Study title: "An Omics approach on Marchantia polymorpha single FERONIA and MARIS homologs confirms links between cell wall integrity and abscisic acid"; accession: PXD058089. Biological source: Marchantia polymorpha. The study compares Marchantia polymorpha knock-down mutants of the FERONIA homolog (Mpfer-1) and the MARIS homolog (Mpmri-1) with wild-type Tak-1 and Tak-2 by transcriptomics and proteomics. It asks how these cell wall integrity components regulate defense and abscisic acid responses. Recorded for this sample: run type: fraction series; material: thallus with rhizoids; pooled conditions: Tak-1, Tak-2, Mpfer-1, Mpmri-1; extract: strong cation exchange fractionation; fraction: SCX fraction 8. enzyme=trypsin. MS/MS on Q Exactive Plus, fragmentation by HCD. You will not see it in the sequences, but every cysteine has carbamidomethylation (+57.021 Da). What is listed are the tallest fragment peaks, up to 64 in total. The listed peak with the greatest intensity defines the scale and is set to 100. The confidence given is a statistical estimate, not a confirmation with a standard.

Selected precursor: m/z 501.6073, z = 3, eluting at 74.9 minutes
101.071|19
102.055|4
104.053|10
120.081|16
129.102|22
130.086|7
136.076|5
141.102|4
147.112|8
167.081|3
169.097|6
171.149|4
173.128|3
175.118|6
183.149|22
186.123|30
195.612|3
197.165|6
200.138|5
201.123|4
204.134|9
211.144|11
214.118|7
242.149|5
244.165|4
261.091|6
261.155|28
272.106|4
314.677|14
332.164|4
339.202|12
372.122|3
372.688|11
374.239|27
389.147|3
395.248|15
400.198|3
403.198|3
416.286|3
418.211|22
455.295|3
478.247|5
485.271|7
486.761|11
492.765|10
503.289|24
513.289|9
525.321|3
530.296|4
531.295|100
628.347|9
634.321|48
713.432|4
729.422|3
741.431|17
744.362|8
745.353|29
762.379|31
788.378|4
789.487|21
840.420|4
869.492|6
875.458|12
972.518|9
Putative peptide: KASMIPLQMELGGK
Confidence: 0.99
PTMs: none | Bonds covered: 10 of 13 | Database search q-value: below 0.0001
Fragment assignments: 101.07 is imm Q, 102.06 is imm E, 104.05 is imm M, 129.10 is y1-H2O, 130.09 is y1-NH3, 147.11 is y1, 183.15 is internal IP-CO, 186.12 is y2-H2O, 200.14 is b2, 204.13 is y2, 211.14 is internal IP, 242.15 is internal LQ, 261.09 is internal ME, 261.16 is y3, 314.68 is b6^2, 332.16 is internal SMI, 339.20 is internal PLQ, 372.69 is y7-H2O^2, 374.24 is y4, 389.15 is internal QME, 400.20 is b4-H2O, 403.20 is internal ASMI, 418.21 is b4, 478.25 is y9-NH3^2, 485.27 is y5-H2O, 486.76 is y9^2, 513.29 is b5-H2O, 531.30 is b5, 628.35 is b6, 634.32 is y6, 713.43 is a7, 741.43 is b7, 744.36 is y7-H2O, 745.35 is y7-NH3, 762.38 is y7, 869.49 is b8, 875.46 is y8, 972.52 is y9